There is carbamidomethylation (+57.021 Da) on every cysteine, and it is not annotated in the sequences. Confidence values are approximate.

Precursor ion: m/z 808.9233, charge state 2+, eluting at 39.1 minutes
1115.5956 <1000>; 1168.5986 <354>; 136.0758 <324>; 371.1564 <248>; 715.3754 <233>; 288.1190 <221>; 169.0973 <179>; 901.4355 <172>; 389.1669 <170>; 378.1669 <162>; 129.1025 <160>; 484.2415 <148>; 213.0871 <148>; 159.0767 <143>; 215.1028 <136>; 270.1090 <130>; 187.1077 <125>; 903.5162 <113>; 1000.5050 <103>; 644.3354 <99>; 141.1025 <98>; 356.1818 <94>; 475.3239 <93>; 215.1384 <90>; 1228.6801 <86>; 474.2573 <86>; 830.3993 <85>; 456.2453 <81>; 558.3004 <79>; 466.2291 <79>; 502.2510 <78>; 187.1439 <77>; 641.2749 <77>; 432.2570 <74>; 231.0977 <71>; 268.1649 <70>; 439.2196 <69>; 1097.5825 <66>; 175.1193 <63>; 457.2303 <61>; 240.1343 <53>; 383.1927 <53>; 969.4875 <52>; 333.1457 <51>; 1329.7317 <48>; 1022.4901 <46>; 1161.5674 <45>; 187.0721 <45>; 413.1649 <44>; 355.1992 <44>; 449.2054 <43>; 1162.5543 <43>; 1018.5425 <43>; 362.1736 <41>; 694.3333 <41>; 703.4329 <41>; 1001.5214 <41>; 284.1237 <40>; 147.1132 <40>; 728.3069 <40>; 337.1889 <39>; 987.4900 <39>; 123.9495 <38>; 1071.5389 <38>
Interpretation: TGETLPDAELDSLKK
Probability correct: 99%
PTMs: none
Calculated mass: 1615.8305 Da
Precursor error: +1.0 ppm
Matched intensity: 46%
Bond coverage: 9 of 14
Observed mass: 1615.832 Da
Residues whose order the peaks leave open: T1-G2, A8-E9, L10-D11, S12-K14
Peaks accounted for: 147.1132 -> y(1), 475.3239 -> y(4), 703.4329 -> y(6), 903.5162 -> y(8), 1018.5425 -> y(9), 1115.5956 -> y(10), 558.3004 -> y(10)^2, 1228.6801 -> y(11), 1329.7317 -> y(12), 159.0767 -> b(2), 288.1190 -> b(3), 389.1669 -> b(4), 502.2510 -> b(5), 129.1025 -> y(1)-H2O, 1001.5214 -> y(9)-NH3, 1097.5825 -> y(10)-H2O, 270.1090 -> b(3)-H2O, 371.1564 -> b(4)-H2O, 484.2415 -> b(5)-H2O, 474.2573 -> a(5), 284.1237 -> internal PDA, 413.1649 -> internal PDAE, 641.2749 -> internal PDAELD

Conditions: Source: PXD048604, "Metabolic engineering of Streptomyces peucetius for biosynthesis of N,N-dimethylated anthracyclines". The sample was taken from Streptomyces peucetius subsp. caesius. Enzyme used for proteolysis: trypsin. Spectra were recorded on Q Exactive HF using HCD fragmentation.